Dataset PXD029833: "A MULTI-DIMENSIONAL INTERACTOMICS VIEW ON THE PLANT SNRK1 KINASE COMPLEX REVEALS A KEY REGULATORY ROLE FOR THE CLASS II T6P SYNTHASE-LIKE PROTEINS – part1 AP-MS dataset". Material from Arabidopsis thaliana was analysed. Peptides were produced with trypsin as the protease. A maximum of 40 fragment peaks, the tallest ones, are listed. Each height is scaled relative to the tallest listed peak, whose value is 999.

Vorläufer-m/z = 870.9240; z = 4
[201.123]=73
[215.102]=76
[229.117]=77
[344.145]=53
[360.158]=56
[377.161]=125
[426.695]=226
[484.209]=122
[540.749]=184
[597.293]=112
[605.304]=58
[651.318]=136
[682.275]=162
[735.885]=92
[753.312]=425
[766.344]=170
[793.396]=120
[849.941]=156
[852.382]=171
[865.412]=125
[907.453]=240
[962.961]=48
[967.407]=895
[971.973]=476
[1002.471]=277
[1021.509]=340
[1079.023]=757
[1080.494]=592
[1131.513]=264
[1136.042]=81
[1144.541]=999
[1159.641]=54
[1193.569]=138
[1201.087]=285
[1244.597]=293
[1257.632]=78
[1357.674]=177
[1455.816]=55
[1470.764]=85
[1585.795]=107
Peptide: HNAETEAVDLLMDVEDLDLLLEHVDNTNFR, 0.99
Chemical formula: C149H234N40O54S; Theoretical neutral mass: 3479.6515 Da; Precursor error: +4.4 ppm; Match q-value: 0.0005
Annotated peaks:
[201.123]=73 "internal-DL-CO"
[215.102]=76 "internal-VD"
[229.117]=77 "internal-DL"
[344.145]=53 "internal-DVE"
[360.158]=56 "internal-LMD"
[377.161]=125 "b7++"
[426.695]=226 "b8++"
[484.209]=122 "b9++"
[540.749]=184 "b10++"
[597.293]=112 "b11++"
[605.304]=58 "y15+++"
[651.318]=136 "y5"
[682.275]=162 "b6"
[735.885]=92 "y12++"
[753.312]=425 "b7"
[766.344]=170 "y6"
[793.396]=120 "y13++"
[849.941]=156 "y14++"
[852.382]=171 "b8"
[865.412]=125 "y7"
[907.453]=240 "y15++"
[962.961]=48 "y16-H2O++"
[967.407]=895 "b9"
[971.973]=476 "y16++"
[1002.471]=277 "y8"
[1021.509]=340 "y17++"
[1079.023]=757 "y18++"
[1080.494]=592 "b10"
[1131.513]=264 "y9"
[1136.042]=81 "none"
[1144.541]=999 "y19++"
[1159.641]=54 "none"
[1193.569]=138 "b11"
[1201.087]=285 "y20++"
[1244.597]=293 "y10"
[1257.632]=78 "y21++"
[1357.674]=177 "y11"
[1455.816]=55 "none"
[1470.764]=85 "y12"
[1585.795]=107 "y13"